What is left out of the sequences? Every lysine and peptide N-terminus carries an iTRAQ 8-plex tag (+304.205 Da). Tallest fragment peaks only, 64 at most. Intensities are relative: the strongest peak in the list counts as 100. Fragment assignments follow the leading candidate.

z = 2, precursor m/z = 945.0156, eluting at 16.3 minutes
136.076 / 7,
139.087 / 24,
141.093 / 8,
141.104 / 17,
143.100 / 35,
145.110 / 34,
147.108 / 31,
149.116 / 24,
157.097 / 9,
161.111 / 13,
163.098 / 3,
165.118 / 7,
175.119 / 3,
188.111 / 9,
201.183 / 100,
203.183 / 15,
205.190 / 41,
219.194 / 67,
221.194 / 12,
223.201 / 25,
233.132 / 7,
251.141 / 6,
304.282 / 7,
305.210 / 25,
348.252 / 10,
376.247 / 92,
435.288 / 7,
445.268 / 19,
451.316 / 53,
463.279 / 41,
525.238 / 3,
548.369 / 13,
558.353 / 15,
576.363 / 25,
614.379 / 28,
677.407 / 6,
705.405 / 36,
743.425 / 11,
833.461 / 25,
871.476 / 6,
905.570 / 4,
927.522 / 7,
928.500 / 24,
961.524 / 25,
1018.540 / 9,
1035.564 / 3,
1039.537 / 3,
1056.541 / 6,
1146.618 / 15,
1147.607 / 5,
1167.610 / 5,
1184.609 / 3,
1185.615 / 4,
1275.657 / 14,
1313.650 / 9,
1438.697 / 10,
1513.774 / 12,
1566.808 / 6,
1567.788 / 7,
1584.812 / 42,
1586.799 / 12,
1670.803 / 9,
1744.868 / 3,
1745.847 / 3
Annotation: b1 = 376.25; y1 = 451.32; b2 = 463.28; b4 = 705.41; y2 = 614.38; b6 = 961.52; b5 = 833.46; tag ion = 305.21; b3 = 576.36; y5 = 928.50; b2-H2O = 445.27; b3-H2O = 558.35; b9 = 1275.66; a3 = 548.37; y10 = 1513.77; y3 = 743.43; b10 = 1438.70; a1 = 348.25; y8 = 1313.65; b7 = 1018.54; immonium Y = 136.08; a2 = 435.29; a4 = 677.41; y4 = 871.48; y7 M+1 = 1185.62; y7 = 1184.61; y6-NH3 = 1039.54
Best match: ASIEQQGQEYK, 0.99
Elemental formula: C68[13C]14H133N21[15N]2O27 | Precursor mass error: +0.8 ppm | Bond coverage: 10 of 10 | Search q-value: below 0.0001 | Protein match: Si:ch211-156l18.7 (A0A3Q1F4C7) | Position in protein: 361-371 | Taxon: Acanthochromis polyacanthus | Neutral mass: 1888.017 Da | Order not fixed by the main ion series: none

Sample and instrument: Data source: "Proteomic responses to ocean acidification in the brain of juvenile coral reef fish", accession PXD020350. Species: Acanthochromis polyacanthus. Sample conditions: material: whole brain; time: juvenile, 5 weeks old; extract: protein, tryptic peptides, SCX fractionated; mixed channels: control and elevated CO2 (short-term, long-term, inter-generational) for sensitive and tolerant parental phenotypes. The proteins were cleaved with trypsin. Spectra from Q Exactive HF.